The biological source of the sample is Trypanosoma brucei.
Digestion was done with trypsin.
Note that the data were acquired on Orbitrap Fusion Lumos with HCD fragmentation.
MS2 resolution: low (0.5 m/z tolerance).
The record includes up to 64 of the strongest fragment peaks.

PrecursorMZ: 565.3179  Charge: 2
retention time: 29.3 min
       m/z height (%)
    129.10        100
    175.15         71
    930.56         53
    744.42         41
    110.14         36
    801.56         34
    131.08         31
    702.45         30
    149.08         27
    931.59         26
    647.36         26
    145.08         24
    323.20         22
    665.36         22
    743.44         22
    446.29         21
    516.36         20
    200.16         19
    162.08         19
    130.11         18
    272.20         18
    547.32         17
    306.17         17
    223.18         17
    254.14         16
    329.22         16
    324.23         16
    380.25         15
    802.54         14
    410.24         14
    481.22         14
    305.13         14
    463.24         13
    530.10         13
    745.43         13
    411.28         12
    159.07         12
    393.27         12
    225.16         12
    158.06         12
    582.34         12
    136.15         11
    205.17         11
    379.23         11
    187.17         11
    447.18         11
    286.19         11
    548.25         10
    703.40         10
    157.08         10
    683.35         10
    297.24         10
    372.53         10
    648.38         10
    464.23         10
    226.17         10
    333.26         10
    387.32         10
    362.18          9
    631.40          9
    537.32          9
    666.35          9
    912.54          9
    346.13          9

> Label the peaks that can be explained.
175.15 → y1 +R
387.32 → y3 +VL
516.36 → y4 +E
631.40 → y5 +D
702.45 → y6 +A
801.56 → y7 +V
930.56 → y8 +E
530.10 → y9²⁺ +K
200.16 → b2 +AK
329.22 → b3 +E
743.44 → b7
912.54 → y8-H2O
410.24 → b4-H2O
703.40 → y6+i
802.54 → y7+i
931.59 → y8+i

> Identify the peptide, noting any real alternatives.
AKEVADEVLR (confident, 99%)

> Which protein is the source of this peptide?
fumarate reductase (NADH) (Tb05.28F8.460, Q57W38), residues 66 to 75.

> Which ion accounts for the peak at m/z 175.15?
m/z 175.15 is identified as y1, representing the last residue (R), charge 1+.

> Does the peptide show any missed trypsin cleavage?
1; cleavage was missed after K2.